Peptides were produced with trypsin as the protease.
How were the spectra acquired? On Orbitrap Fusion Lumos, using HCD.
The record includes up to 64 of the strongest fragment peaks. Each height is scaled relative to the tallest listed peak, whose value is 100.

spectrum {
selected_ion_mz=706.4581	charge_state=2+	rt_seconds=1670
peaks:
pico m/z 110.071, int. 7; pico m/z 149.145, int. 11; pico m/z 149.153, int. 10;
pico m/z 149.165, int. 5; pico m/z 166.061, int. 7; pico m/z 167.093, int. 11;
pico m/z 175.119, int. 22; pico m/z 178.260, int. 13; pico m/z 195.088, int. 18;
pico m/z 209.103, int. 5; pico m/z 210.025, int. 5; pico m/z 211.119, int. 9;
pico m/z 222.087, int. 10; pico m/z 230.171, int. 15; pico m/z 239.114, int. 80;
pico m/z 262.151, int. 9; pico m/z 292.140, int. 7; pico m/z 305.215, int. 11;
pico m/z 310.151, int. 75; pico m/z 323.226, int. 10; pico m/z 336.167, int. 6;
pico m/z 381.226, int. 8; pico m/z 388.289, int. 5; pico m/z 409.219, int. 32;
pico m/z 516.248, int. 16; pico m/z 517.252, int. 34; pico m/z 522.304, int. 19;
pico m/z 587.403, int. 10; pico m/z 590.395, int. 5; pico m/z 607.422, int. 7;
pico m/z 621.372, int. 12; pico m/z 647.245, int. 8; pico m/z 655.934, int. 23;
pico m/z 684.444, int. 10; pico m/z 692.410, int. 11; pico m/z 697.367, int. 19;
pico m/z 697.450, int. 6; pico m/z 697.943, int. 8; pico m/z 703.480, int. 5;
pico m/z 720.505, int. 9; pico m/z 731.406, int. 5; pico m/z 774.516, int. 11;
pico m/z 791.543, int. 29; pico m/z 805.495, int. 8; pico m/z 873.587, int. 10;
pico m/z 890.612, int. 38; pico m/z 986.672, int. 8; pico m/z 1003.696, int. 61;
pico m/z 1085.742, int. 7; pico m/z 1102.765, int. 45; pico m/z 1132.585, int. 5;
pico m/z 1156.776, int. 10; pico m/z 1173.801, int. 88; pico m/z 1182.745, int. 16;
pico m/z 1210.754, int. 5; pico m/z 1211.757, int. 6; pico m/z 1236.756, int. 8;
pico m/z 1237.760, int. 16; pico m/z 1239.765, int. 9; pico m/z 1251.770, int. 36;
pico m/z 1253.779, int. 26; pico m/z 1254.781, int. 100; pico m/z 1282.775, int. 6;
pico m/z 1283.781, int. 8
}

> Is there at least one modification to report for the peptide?
Yes. To be listed: a TMTpro tag on K9.

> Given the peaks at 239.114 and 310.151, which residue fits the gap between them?
The difference is 71.037, which corresponds to alanine (A), residue mass 71.037.

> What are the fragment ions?
y1 = 175.119, y2 = 607.422, y3 = 720.505, y4 = 791.543, y5 = 890.612, y6 = 1003.696, y7 = 1102.765, y8 = 1173.801, y8++ = 587.403, y9++ = 655.934, b2 = 239.114, b3 = 310.151, b4 = 409.219, b5 = 522.304, b6 = 621.372, b7 = 692.410, b8 = 805.495, y2-NH3 = 590.395, y3-NH3 = 703.480, y4-NH3 = 774.516, y5-NH3 = 873.587, y6-NH3 = 986.672, y7-NH3 = 1085.742, y8-NH3 = 1156.776, b3-H2O = 292.140, a2 = 211.119, a4 = 381.226, parent-H2O++ = 697.450, parent-NH3++ = 697.943, int(HA) = 209.103, immonium H = 110.071, intact tag = 305.215

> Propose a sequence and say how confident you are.
THAVLVALK(tmtpro)R
Certainty: confident
Other contenders: none

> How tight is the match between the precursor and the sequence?
Calculated m/z: 706.4571; error: +1.5 ppm.